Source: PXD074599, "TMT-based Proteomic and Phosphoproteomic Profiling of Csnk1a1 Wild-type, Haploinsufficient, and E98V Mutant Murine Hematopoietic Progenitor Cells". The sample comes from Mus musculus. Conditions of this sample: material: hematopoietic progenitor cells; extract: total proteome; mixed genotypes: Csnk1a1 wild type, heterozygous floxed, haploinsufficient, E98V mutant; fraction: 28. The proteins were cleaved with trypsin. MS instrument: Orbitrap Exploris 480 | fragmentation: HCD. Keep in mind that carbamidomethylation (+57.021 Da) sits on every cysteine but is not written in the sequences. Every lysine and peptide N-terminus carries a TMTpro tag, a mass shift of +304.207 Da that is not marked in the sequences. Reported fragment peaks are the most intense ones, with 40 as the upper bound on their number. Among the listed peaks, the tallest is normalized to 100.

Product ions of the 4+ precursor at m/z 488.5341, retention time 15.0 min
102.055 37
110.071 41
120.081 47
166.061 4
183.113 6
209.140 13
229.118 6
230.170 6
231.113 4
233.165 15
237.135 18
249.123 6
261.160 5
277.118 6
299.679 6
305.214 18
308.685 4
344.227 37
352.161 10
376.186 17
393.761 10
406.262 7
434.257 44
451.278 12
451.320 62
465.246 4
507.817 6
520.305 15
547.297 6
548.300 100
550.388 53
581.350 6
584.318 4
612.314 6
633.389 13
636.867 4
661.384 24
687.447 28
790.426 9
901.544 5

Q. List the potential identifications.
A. ENLEFIDVHVK 0.99

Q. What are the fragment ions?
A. 451.320 [y1], 550.388 [y2], 687.447 [y3], 344.227 [y3++], 393.761 [y4++], 901.544 [y5], 451.278 [y5++], 507.817 [y6++], 581.350 [y7++], 434.257 [b1], 548.300 [b2], 661.384 [b3], 790.426 [b4], 636.867 [y8-H2O++], 406.262 [a1], 520.305 [a2], 633.389 [a3], 209.140 [internal-VH-CO], 229.118 [internal-ID], 233.165 [internal-FI-CO], 237.135 [internal-VH], 249.123 [internal-EF-CO], 261.160 [internal-FI], 277.118 [internal-EF], 352.161 [internal-DVH], 376.186 [internal-FID], 465.246 [internal-IDVH], 102.055 [immonium E], 110.071 [immonium H], 120.081 [immonium F], 305.214 [whole tag]

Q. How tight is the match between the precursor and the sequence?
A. The error is +0.1 ppm, given a calculated m/z of 488.5341.

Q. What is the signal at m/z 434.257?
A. You are looking at b1 at m/z 434.257, which corresponds to the first residue (E), charge 1+.